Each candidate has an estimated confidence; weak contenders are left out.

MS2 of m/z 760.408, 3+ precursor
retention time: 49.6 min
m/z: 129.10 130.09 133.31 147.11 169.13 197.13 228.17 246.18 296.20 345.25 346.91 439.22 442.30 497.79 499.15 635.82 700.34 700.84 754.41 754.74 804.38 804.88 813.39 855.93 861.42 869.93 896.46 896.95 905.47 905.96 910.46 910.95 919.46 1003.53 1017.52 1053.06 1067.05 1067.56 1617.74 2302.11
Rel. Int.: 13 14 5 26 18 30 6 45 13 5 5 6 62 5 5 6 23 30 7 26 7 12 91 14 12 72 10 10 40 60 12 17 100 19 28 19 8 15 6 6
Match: QPRQRQQSSSSEPELVPVVK (90%)
Chemical formula: C96H163N31O33
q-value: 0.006
Protein's organism: Trichoplusia ni
Fragment annotation: b16 2+ 919.46, b14 2+ 813.39, b15 2+ 869.93, y4 442.30, y2 246.18, b7-NH3 905.47, VP internal 197.13, b12 2+ M+1 700.84, b18 2+ 1017.52, y1 147.11, precursor-NH3 3+ 754.74, b12 2+ 700.34, VP-CO internal 169.13, b16-NH3 2+ 910.95, b19 2+ M+1 1067.56, y1-NH3 130.09, VPV internal 296.20, y1-H2O 129.10, b16-H2O 2+ 910.46, b14-NH3 2+ 804.88, b15-NH3 2+ 861.42, b19 2+ 1067.05, b14-H2O 2+ 804.38, precursor-H2O 3+ 754.41, y2-H2O 228.17, b11 2+ 635.82, y3 345.25

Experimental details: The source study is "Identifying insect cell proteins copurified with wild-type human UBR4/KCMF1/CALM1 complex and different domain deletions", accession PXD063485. The origin of the sample is Trichoplusia ni. Sample conditions: strain: High Five cells; material: purified recombinant human UBR4/KCMF1/CALM1 complex with copurified insect proteins; extract: HisTrap affinity and size-exclusion purification. Protein digestion was performed with trypsin. Instrument used: Orbitrap Exploris 480. Fragmentation used: HCD.